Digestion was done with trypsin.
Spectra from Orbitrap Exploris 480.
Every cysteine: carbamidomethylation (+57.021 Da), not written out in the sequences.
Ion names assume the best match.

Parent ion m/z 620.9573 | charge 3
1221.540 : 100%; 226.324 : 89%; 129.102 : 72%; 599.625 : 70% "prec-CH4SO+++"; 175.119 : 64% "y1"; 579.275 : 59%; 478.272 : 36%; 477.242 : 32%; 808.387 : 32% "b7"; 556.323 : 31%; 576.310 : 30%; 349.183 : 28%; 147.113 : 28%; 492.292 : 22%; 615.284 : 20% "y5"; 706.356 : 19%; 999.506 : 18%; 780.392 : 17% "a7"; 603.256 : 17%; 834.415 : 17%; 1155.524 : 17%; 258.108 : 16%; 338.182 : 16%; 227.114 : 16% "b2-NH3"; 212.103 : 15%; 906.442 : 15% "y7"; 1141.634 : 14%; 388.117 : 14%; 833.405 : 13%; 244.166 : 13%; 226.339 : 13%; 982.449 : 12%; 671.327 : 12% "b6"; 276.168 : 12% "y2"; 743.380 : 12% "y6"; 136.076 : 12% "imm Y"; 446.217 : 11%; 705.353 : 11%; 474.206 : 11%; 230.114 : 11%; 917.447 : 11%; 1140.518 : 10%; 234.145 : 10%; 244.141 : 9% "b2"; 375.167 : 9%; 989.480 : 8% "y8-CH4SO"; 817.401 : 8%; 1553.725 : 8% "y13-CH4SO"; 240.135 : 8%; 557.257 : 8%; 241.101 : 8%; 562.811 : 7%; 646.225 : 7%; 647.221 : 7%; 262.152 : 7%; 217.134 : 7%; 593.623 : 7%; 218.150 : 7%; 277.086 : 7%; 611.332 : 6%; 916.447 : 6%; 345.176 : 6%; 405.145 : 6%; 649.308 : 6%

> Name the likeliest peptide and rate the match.
SRPGLCHM(+15.99)YKDSHTR (prob. 99%)

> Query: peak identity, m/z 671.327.
The peak at m/z 671.327 belongs to b6, i.e. the first 6 residues (SRPGLC), charge 1+.

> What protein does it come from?
Myelin basic protein (Mbp, P02688), residues 76 to 90.

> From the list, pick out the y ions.
y1, y2, y5, y6 and y7.

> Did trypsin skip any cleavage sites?
The sequence shows 1: after K10.